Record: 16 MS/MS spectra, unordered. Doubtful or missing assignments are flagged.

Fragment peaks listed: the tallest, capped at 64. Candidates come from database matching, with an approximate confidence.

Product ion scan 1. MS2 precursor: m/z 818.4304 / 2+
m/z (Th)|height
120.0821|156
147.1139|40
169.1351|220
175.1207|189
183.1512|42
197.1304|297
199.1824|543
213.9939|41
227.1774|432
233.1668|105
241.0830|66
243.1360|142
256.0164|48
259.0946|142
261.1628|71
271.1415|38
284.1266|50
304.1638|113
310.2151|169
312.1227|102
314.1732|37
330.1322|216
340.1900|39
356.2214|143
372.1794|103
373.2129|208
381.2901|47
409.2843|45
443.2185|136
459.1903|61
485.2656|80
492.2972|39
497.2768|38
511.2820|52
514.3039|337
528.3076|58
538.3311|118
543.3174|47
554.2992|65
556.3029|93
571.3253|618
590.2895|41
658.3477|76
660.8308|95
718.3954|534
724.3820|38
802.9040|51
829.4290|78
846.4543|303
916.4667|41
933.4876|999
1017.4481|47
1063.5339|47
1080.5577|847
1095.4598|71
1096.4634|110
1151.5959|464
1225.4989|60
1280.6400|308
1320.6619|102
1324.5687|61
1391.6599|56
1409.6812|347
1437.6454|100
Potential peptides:
1) LLEEAFSQFGPIER (99%)
Calculated mass: 1634.8304 Da
Share of listed intensity explained: 75%
Labelled peaks: immonium F at 120.0821, y1 at 175.1207, a2 at 199.1824, b2 at 227.1774, internal EE-H2O at 241.0830, internal LE at 243.1360, internal EE at 259.0946, y2 at 304.1638, internal EEA-H2O at 312.1227, internal EEA at 330.1322, internal PIE at 340.1900, b3 at 356.2214, internal LEE at 372.1794, internal LEEA at 443.2185, b4 at 485.2656, y4-NH3 at 497.2768, y4 at 514.3039, a5 at 528.3076, y5-NH3 at 554.2992, b5 at 556.3029, y5 at 571.3253, y6 at 718.3954, y7-NH3 at 829.4290, y7 at 846.4543, y8-NH3 at 916.4667, y8 at 933.4876, y9-NH3 at 1063.5339, y9 at 1080.5577, y10 at 1151.5959, y11 at 1280.6400, y12-H2O at 1391.6599, y12 at 1409.6812

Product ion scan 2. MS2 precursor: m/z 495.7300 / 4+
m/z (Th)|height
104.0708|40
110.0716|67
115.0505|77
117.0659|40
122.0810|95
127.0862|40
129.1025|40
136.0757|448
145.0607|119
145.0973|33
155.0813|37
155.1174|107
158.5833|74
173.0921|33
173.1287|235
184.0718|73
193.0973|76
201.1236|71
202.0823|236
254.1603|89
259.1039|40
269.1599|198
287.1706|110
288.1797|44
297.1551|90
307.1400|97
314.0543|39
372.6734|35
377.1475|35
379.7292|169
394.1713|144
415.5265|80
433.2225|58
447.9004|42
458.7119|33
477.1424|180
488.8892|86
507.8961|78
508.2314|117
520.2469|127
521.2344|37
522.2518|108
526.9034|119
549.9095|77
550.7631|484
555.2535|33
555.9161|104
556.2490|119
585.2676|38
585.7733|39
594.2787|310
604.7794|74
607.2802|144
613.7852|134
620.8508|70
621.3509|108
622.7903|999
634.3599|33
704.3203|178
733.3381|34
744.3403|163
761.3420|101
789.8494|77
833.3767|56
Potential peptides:
1) GGSISGGGYGSGGGKHSSGGGSRG (98%)
Calculated mass: 1978.8841 Da
Share of listed intensity explained: 64%
Labelled peaks: immonium H at 110.0716, b2 at 115.0505, internal GS-CO at 117.0659, immonium Y at 136.0757, internal GS at 145.0607, internal SI-CO at 173.1287, b3-H2O at 184.0718, internal SI at 201.1236, b3 at 202.0823, internal SGGG at 259.1039, b4-H2O at 297.1551, y15 3+ at 415.5265, y17 3+ at 488.8892, y18 3+ at 507.8961, y18 3+ iso1 at 508.2314, y12 2+ at 522.2518, y19 3+ at 526.9034, y13 2+ at 550.7631, b8-H2O at 555.2535, y20 3+ at 555.9161, y20 3+ iso1 at 556.2490, y14-H2O 2+ at 585.2676, y14-NH3 2+ at 585.7733, y14 2+ at 594.2787, y15-H2O 2+ at 613.7852, y15 2+ at 622.7903, y16 2+ at 704.3203, y18 2+ at 761.3420, y19 2+ at 789.8494, y20 2+ at 833.3767

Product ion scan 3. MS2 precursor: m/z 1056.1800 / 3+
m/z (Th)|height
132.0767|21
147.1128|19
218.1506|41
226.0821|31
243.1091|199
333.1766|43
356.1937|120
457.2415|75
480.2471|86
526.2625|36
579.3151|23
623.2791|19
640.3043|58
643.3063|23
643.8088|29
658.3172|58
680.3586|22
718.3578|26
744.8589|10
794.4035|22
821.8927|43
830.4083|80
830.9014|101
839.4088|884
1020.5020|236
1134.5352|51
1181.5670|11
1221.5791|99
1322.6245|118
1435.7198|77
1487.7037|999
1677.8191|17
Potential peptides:
1) AFTDTERLIGDAAKNQVAMNPQ(+0.98)NTVFDAK (80%)
2) AFTDTERLIGDAAKNQVAMNPQN(+0.98)TVFDAK (10%)
Labelled peaks (top candidate): y1 at 147.1128, y2 at 218.1506, internal NQ at 243.1091, y3 at 333.1766, y4 at 480.2471, y5 at 579.3151, y6 at 680.3586, y13 2+ at 718.3578, y7 at 794.4035, y15-H2O 2+ at 830.4083, y15-NH3 2+ at 830.9014, y15 2+ at 839.4088, y9 at 1020.5020, y10 at 1134.5352, y15 at 1677.8191

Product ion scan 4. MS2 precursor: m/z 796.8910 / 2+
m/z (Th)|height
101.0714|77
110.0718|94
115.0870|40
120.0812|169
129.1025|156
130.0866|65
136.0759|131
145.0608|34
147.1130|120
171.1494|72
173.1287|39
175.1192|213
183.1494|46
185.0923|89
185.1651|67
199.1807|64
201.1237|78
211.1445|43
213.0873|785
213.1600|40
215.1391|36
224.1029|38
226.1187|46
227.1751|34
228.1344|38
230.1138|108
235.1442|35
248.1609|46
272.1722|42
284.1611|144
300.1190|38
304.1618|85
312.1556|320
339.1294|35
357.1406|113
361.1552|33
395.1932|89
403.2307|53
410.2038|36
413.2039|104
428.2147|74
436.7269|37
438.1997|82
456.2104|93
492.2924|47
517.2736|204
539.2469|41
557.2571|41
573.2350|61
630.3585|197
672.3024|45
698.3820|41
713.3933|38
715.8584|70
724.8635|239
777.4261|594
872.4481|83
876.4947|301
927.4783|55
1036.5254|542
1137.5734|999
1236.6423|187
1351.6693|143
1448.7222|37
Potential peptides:
1) GSPDVTC(+57.02)VFLNVER (99%)
Calculated mass: 1591.7664 Da
Share of listed intensity explained: 76%
Labelled peaks: immonium F at 120.0812, b2 at 145.0608, internal VT-CO at 173.1287, y1 at 175.1192, internal SP at 185.0923, internal VT at 201.1237, internal PD at 213.0873, b3-H2O at 224.1029, internal LN at 228.1344, internal SPD at 300.1190, y2 at 304.1618, internal PDV at 312.1556, b4-H2O at 339.1294, b4 at 357.1406, internal VTC(+57.02) at 361.1552, y3 at 403.2307, internal PDVT at 413.2039, a5 at 428.2147, b5-H2O at 438.1997, b5 at 456.2104, y4 at 517.2736, b6-H2O at 539.2469, b6 at 557.2571, internal PDVTC(+57.02) at 573.2350, y5 at 630.3585, internal PDVTC(+57.02)V at 672.3024, y12-H2O 2+ at 715.8584, y12 2+ at 724.8635, y6 at 777.4261, y7 at 876.4947, y8 at 1036.5254, y9 at 1137.5734, y10 at 1236.6423, y11 at 1351.6693, y12 at 1448.7222

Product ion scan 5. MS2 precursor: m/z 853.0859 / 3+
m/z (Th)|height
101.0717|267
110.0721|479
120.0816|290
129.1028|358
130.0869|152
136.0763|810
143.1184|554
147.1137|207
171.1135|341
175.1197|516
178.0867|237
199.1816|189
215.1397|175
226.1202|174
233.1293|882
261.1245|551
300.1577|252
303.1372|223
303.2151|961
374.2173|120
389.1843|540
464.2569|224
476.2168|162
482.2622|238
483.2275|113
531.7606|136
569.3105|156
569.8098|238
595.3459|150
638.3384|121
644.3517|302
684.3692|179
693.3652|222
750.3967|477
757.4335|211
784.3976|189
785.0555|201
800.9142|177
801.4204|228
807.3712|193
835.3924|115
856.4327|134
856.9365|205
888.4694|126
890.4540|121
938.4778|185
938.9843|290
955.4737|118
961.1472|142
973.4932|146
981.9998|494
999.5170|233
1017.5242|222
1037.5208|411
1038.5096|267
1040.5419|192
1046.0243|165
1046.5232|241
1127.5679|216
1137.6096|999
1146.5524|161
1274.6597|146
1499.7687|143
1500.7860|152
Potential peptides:
1) (+43.01)-YPYQSFQTPQHPSFLFQDKR (99%)
Calculated mass: 2556.2186 Da
Share of listed intensity explained: 62%
Labelled peaks: immonium Q at 101.0717, immonium H at 110.0721, immonium F at 120.0816, immonium Y at 136.0763, y1 at 175.1197, internal PQ at 226.1202, internal PY-CO at 233.1293, internal PY at 261.1245, y2 at 303.2151, internal PYQ at 389.1843, internal PYQS at 476.2168, y9 2+ at 569.3105, y5 at 693.3652, y12 2+ at 750.3967, y19 3+ at 784.3976, y13 2+ at 800.9142, y13 2+ iso1 at 801.4204, y14-NH3 2+ at 856.4327, y14-NH3 2+ iso1 at 856.9365, y15 2+ at 938.4778, y15 2+ iso1 at 938.9843, y16-NH3 2+ at 973.4932, y16 2+ at 981.9998, y17-NH3 2+ at 1037.5208, y8 at 1040.5419, y17 2+ at 1046.0243, y17 2+ iso1 at 1046.5232, y18 2+ at 1127.5679, y9 at 1137.6096, y10 at 1274.6597, y12 at 1499.7687

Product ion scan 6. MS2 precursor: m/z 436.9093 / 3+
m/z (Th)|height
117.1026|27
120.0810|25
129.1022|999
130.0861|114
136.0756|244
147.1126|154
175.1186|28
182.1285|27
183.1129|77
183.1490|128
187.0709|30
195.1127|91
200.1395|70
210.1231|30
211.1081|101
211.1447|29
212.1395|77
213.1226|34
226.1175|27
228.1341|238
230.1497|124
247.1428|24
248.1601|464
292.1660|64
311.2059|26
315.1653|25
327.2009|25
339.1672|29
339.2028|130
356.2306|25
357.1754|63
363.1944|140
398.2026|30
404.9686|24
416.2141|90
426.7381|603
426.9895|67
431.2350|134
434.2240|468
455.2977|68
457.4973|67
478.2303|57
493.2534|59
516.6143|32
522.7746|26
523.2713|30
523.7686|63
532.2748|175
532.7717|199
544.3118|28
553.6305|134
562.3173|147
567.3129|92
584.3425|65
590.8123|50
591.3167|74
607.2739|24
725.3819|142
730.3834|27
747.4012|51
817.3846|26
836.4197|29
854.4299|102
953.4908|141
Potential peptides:
1) KVQVEYKGETK (99%)
Calculated mass: 1307.7085 Da
Share of listed intensity explained: 73%
Labelled peaks: y1-H2O at 129.1022, y1-NH3 at 130.0861, immonium Y at 136.0756, y1 at 147.1126, internal GE at 187.0709, internal VQ-CO at 200.1395, b2-NH3 at 211.1447, internal VQ at 228.1341, y2-H2O at 230.1497, y2 at 248.1601, internal YK at 292.1660, internal KGE at 315.1653, internal VQV at 327.2009, internal QVE-H2O at 339.1672, b3-NH3 at 339.2028, b3 at 356.2306, internal QVE at 357.1754, y6 2+ at 363.1944, y4-H2O at 416.2141, prec-NH3 3+ at 431.2350, y4 at 434.2240, b4 at 455.2977, internal EYKG at 478.2303, b9-NH3 2+ at 522.7746, b9-NH3 2+ iso1 at 523.2713, y9-H2O 2+ at 532.2748, y9-NH3 2+ at 532.7717, y5-H2O at 544.3118, y5 at 562.3173, b5-NH3 at 567.3129, b5 at 584.3425, y10 2+ at 590.8123, y6 at 725.3819, b6-NH3 at 730.3834, b6 at 747.4012, y7-H2O at 836.4197, y7 at 854.4299, y8 at 953.4908

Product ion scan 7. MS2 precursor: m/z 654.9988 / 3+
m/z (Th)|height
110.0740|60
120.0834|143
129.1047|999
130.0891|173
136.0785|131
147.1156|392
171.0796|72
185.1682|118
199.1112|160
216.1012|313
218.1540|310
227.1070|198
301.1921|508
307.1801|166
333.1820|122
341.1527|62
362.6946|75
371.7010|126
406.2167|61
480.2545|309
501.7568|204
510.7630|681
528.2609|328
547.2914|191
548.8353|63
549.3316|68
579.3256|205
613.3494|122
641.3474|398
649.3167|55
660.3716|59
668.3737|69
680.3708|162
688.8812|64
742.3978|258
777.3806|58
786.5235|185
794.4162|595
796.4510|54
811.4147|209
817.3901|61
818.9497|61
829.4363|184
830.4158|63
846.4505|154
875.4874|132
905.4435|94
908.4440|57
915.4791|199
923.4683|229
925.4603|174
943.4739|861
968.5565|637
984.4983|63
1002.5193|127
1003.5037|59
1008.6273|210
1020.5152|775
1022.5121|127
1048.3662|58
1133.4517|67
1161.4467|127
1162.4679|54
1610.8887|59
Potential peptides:
1) AAKNQVAM(+15.99)NPQNTVFDAK (90%)
Calculated mass: 1961.9629 Da
Share of listed intensity explained: 30%
Labelled peaks: immonium F at 120.0834, y1-H2O at 129.1047, y1-NH3 at 130.0891, y1 at 147.1156, y2 at 218.1540, y3 at 333.1820, y4 at 480.2545, y9-NH3 2+ at 501.7568, y5 at 579.3256, prec-NH3 3+ at 649.3167, y6 at 680.3708, y7-NH3 at 777.3806, y7 at 794.4162, b8 at 830.4158, y8-NH3 at 905.4435, y9-NH3 at 1002.5193

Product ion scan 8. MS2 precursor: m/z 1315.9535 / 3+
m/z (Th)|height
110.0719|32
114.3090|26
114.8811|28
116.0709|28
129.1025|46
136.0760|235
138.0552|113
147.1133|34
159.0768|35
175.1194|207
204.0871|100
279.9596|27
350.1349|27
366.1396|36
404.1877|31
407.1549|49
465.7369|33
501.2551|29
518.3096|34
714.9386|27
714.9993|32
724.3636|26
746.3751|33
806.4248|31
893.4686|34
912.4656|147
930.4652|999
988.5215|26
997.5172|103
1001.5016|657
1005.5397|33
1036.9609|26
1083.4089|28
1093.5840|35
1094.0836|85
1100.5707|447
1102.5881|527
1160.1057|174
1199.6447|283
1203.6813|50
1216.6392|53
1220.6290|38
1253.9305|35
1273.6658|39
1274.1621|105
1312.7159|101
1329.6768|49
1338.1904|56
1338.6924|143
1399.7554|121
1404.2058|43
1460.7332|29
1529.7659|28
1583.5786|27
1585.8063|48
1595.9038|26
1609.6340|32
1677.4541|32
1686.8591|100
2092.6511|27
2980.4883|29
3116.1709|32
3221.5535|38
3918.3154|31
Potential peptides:
1) AYGN(+0.98)C(+57.02)VTVC(+57.02)NMENLDPLGIHTGESIVVAPSQTLNDR (98%)
Calculated mass: 3944.8343 Da
Share of listed intensity explained: 82%
Labelled peaks: immonium H at 110.0719, immonium Y at 136.0760, internal TG at 159.0768, y1 at 175.1194, y3 at 404.1877, b4 at 407.1549, y8 2+ at 465.7369, y9 2+ at 501.2551, internal PLGIH at 518.3096, y6 at 746.3751, y17 2+ at 912.4656, y8 at 930.4652, y19-H2O 2+ at 988.5215, y19 2+ at 997.5172, y9 at 1001.5016, y21-H2O 2+ at 1093.5840, y21-NH3 2+ at 1094.0836, y10 at 1100.5707, y21 2+ at 1102.5881, y22 2+ at 1160.1057, y11 at 1199.6447, y23 2+ at 1216.6392, y24 2+ at 1273.6658, y24 2+ iso1 at 1274.1621, y12 at 1312.7159, y25-NH3 2+ at 1329.6768, y25 2+ at 1338.1904, y25 2+ iso1 at 1338.6924, y13 at 1399.7554, y27 2+ at 1460.7332, y15 at 1585.8063, b14-H2O at 1609.6340, y16 at 1686.8591

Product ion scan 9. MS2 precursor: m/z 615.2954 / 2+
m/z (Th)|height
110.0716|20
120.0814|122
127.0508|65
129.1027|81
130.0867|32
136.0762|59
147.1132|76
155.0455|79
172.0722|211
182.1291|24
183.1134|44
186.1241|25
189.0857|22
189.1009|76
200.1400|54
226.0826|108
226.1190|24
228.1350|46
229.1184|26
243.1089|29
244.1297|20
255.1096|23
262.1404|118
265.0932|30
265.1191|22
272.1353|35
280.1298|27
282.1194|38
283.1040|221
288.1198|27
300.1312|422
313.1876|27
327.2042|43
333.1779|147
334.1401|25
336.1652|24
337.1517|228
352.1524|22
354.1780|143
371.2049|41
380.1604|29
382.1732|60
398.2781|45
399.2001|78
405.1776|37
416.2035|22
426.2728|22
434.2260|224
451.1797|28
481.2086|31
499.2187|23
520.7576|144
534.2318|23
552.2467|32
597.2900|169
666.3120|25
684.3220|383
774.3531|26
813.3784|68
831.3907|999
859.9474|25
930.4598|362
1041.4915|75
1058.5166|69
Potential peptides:
1) GNQVFSYTAN(+0.98)K (99%)
Calculated mass: 1228.5724 Da
Share of listed intensity explained: 78%
Labelled peaks: immonium F at 120.0814, y1-H2O at 129.1027, y1-NH3 at 130.0867, immonium Y at 136.0762, y1 at 147.1132, b2-NH3 at 155.0455, b2 at 172.0722, internal QV-CO at 200.1400, internal QV at 228.1350, internal NQ at 243.1089, y2-H2O at 244.1297, y2 at 262.1404, internal YT at 265.1191, a3 at 272.1353, b3-H2O at 282.1194, b3-NH3 at 283.1040, internal TAN(+0.98) at 288.1198, b3 at 300.1312, y3 at 333.1779, internal SYT-H2O at 334.1401, internal SYT at 352.1524, a4 at 371.2049, b4-NH3 at 382.1732, b4 at 399.2001, y7 2+ at 416.2035, y4 at 434.2260, internal FSYT at 499.2187, y9-H2O 2+ at 520.7576, y5 at 597.2900, y6-H2O at 666.3120, y6 at 684.3220, y7-H2O at 813.3784, y7 at 831.3907, y8 at 930.4598, y9-NH3 at 1041.4915, y9 at 1058.5166

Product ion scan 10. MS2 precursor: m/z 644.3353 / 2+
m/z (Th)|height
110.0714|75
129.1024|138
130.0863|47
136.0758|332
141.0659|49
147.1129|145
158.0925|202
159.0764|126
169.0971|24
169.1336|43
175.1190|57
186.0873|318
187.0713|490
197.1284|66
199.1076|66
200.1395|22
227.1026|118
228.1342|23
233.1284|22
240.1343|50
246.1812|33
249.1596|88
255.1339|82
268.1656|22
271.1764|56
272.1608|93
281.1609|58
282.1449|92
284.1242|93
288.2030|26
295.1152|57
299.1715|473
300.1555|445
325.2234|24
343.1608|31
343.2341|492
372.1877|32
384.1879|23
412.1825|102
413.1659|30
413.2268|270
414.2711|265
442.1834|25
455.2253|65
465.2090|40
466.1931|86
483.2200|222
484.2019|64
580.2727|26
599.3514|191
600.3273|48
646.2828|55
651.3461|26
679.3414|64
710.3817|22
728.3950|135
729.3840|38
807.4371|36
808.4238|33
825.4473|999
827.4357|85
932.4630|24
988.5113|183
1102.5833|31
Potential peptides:
1) N(+0.98)ALYPEGQAPVK (99%)
Calculated mass: 1286.6507 Da
Share of listed intensity explained: 76%
Labelled peaks: y1-H2O at 129.1024, y1-NH3 at 130.0863, immonium Y at 136.0758, y1 at 147.1129, internal GQ-CO at 158.0925, a2 at 159.0764, internal AP at 169.0971, internal PV-CO at 169.1336, internal GQ at 186.0873, b2 at 187.0713, internal PV at 197.1284, internal PE-CO at 199.1076, internal PE at 227.1026, y2 at 246.1812, internal APV at 268.1656, a3 at 272.1608, b3-H2O at 282.1449, internal PEG at 284.1242, b3 at 300.1555, y3-H2O at 325.2234, y3 at 343.2341, internal PEGQ at 412.1825, y8 2+ at 413.2268, y4 at 414.2711, internal PEGQA at 483.2200, internal PEGQAP at 580.2727, y6 at 599.3514, y7-H2O at 710.3817, y7 at 728.3950, y8-H2O at 807.4371, y8-NH3 at 808.4238, y8 at 825.4473, y9 at 988.5113

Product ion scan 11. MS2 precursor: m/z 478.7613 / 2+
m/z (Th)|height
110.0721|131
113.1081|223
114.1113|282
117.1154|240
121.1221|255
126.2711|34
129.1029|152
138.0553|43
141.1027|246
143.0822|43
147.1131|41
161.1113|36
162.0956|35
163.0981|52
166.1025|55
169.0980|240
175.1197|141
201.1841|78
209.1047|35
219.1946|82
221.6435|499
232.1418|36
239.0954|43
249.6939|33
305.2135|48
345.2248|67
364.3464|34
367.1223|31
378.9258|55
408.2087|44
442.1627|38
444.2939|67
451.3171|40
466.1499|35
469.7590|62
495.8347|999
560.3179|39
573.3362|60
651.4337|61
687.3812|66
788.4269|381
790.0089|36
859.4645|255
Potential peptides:
1) PATNEVIGR (99%)
Calculated mass: 955.5087 Da
Share of listed intensity explained: 30%
Labelled peaks: a2 at 141.1027, b2 at 169.0980, y1 at 175.1197, y2 at 232.1418, y3 at 345.2248, y4 at 444.2939, prec-H2O 2+ at 469.7590, y5 at 573.3362, y6 at 687.3812, y7 at 788.4269, y8 at 859.4645

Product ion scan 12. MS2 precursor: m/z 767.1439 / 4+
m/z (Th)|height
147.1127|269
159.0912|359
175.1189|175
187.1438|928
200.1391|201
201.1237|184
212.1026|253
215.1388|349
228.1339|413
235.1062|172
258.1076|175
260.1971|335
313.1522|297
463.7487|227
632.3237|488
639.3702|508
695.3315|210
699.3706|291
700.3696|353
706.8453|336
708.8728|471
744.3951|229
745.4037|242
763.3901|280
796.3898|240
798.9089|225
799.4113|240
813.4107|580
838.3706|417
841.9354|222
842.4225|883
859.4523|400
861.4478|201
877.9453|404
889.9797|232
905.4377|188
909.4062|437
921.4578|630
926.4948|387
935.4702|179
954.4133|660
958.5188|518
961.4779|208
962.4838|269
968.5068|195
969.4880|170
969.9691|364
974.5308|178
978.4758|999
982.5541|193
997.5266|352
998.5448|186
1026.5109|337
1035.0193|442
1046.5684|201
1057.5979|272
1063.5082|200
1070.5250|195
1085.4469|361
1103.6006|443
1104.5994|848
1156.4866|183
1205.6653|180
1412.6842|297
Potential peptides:
1) TIQENLNLALNSASAIGC(+57.02)HVVN(+0.98)IGAEDLK (99%)
Calculated mass: 3064.5499 Da
Share of listed intensity explained: 49%
Labelled peaks: y1 at 147.1127, a2 at 187.1438, internal NL-CO at 200.1391, b2 at 215.1388, internal NL at 228.1339, internal QE at 258.1076, y2 at 260.1971, y6 at 632.3237, b6 at 699.3706, y13 2+ at 706.8453, y7 at 745.4037, y14 2+ at 763.3901, b7-NH3 at 796.3898, y15 2+ at 798.9089, y15 2+ iso1 at 799.4113, b7 at 813.4107, y16 2+ at 842.4225, y17 2+ at 877.9453, y18 2+ at 921.4578, b8 at 926.4948, y19-NH3 2+ at 969.9691, y19 2+ at 978.4758, b9 at 997.5266, y20-NH3 2+ at 1026.5109, y20 2+ at 1035.0193, y13 at 1412.6842

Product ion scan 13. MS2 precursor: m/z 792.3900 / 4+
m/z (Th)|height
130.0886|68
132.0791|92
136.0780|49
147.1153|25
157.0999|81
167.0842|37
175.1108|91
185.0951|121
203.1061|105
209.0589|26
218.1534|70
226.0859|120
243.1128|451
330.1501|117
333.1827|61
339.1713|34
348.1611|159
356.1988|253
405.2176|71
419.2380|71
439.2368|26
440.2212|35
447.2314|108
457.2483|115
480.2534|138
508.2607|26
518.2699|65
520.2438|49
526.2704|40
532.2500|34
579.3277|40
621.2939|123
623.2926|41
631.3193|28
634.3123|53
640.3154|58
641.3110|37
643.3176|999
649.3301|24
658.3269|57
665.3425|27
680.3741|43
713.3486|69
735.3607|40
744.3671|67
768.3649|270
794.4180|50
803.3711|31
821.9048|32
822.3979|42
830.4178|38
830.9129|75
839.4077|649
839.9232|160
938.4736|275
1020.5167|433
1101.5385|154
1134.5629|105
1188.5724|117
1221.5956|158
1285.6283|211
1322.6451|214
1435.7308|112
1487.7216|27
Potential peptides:
1) QQGRVEILANDQGNRTTPSYVAFTDTER (90%)
Calculated mass: 3165.5439 Da
Share of listed intensity explained: 49%
Labelled peaks: immonium Y at 136.0780, internal PSY-H2O at 330.1501, internal PSY at 348.1611, y3 at 405.2176, internal VAFT at 419.2380, internal PSYV at 447.2314, internal PSYVA at 518.2699, y4 at 520.2438, y5 at 621.2939, y11-H2O 2+ at 634.3123, y11 2+ at 643.3176, internal PSYVAF at 665.3425, y13-H2O 2+ at 735.3607, y13 2+ at 744.3671, y6 at 768.3649, y7 at 839.4077, y8 at 938.4736, y9 at 1101.5385, y10 at 1188.5724, y11 at 1285.6283, y13 at 1487.7216

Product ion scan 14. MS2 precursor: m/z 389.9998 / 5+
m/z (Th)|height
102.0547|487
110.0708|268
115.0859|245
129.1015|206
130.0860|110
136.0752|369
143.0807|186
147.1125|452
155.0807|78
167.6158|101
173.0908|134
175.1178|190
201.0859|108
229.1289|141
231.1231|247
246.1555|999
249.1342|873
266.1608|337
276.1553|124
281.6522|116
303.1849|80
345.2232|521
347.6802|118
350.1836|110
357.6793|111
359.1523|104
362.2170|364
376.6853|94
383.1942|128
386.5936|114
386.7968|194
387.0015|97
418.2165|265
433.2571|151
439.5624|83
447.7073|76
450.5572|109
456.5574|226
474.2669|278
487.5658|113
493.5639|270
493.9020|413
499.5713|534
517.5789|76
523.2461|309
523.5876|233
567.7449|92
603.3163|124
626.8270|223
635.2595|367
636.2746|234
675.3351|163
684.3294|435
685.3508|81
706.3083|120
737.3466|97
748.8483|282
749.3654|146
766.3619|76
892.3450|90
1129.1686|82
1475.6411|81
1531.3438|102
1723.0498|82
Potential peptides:
1) KHIAEDSDRKYEEVAR (99%)
Calculated mass: 1944.9654 Da
Share of listed intensity explained: 61%
Labelled peaks: immonium E at 102.0547, immonium H at 110.0708, immonium Y at 136.0752, internal AE-CO at 173.0908, y1 at 175.1178, internal AE at 201.0859, y2-NH3 at 229.1289, y2 at 246.1555, b2-NH3 at 249.1342, b2 at 266.1608, b5-NH3 2+ at 281.6522, y3 at 345.2232, b6 2+ at 347.6802, b3-NH3 at 362.2170, prec-NH3 5+ at 386.5936, prec-NH3 5+ iso1 at 386.7968, prec-NH3 5+ iso2 at 387.0015, y10 3+ at 418.2165, b4-NH3 at 433.2571, y11 3+ at 456.5574, y4 at 474.2669, y12 3+ at 499.5713, y13 3+ at 523.2461, y5 at 603.3163, y10 2+ at 626.8270, y11-H2O 2+ at 675.3351, y11 2+ at 684.3294, y12 2+ at 748.8483, y6 at 766.3619

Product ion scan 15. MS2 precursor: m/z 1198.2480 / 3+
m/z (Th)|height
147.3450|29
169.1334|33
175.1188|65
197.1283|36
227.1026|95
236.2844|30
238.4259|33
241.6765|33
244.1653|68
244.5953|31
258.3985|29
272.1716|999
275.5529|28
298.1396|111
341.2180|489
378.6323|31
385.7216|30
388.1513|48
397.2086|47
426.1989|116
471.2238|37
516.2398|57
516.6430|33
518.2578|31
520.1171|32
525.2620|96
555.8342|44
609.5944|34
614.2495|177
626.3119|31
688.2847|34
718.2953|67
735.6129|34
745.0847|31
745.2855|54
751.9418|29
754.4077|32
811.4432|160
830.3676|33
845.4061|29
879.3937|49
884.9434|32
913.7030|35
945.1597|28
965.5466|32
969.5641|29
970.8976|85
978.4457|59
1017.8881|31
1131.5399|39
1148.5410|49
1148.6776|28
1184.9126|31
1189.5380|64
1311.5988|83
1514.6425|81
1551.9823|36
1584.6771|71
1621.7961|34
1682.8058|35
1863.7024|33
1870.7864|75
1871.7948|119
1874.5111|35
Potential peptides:
1) (+42.01)-DAC(+57.02)RVIRERVPEAQTGQASDYGLFLSDEDPR (90%)
Calculated mass: 3591.7012 Da
Share of listed intensity explained: 44%
Labelled peaks: y1 at 175.1188, y2 at 272.1716, internal PEA at 298.1396, internal VPEA at 397.2086, internal PEAQ at 426.1989, y4 at 516.2398, y5-NH3 at 614.2495, y6 at 718.2953, y8 at 978.4457, y10-NH3 at 1131.5399, y10 at 1148.5410, y22-NH3 2+ at 1189.5380, y11 at 1311.5988, y14 at 1584.6771, y29 2+ at 1682.8058

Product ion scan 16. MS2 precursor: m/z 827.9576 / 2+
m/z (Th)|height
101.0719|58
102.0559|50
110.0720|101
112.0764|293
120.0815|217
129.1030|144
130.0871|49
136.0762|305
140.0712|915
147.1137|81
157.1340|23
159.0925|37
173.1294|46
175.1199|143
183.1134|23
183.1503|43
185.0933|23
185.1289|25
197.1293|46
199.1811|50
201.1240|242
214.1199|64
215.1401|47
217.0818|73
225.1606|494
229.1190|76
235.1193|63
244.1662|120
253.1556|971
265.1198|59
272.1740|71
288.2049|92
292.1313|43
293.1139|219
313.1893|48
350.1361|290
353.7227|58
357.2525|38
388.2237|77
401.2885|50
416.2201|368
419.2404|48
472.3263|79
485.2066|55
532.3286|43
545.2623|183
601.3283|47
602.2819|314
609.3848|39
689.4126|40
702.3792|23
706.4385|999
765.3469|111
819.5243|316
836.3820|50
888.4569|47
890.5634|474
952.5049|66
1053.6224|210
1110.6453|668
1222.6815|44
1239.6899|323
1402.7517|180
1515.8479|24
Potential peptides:
1) (+42.01)-PIYEGYALPHAILR (99%)
Calculated mass: 1653.8879 Da
Share of listed intensity explained: 82%
Labelled peaks: immonium E at 102.0559, immonium H at 110.0720, a1 at 112.0764, immonium Y at 136.0762, b1 at 140.0712, internal AL-CO at 157.1340, y1 at 175.1199, internal AL at 185.1289, a2 at 225.1606, internal PH at 235.1193, b2 at 253.1556, internal YE-CO at 265.1198, y2 at 288.2049, internal GYA at 292.1313, internal YE at 293.1139, internal YEG at 350.1361, a3 at 388.2237, y3 at 401.2885, b3 at 416.2201, internal ALPH at 419.2404, y4 at 472.3263, internal PHAIL at 532.3286, b4 at 545.2623, b5 at 602.2819, y5 at 609.3848, y6-NH3 at 689.4126, y6 at 706.4385, b6 at 765.3469, y7 at 819.5243, b7 at 836.3820, y8 at 890.5634, y9 at 1053.6224, y10 at 1110.6453, y11 at 1239.6899, y12 at 1402.7517, y13 at 1515.8479

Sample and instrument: organism=Homo sapiens. The method of fragmentation was HCD.